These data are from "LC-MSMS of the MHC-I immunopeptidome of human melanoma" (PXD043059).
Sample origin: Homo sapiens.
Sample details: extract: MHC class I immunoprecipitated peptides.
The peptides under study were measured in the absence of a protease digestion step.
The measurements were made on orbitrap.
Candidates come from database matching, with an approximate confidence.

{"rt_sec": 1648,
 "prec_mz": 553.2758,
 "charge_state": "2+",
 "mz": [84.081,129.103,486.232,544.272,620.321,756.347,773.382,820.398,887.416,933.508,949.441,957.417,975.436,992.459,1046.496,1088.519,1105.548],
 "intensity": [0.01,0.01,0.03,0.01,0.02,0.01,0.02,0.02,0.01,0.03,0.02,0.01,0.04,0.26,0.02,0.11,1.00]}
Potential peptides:
1. REAEMRNSI: 90%
Mods: none
Formula: C43H76N16O16S
Monoisotopic mass: 1104.5346 Da
Error: +2.2 ppm
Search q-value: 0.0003
Protein: Programmed cell death protein 5 (PDCD5, O14737)
Protein positions: 35-43
Taxon: Homo sapiens
Observed mass: 1104.537 Da
Assignments: 1105.548 = precursor | 486.232 = b(4) | 620.321 = y(5) | 820.398 = y(7) | 949.441 = y(8) | 887.416 = b(7) | 544.272 = precursor-18^2+ | 957.417 = b(8)-17 | 756.347 = b(6)-17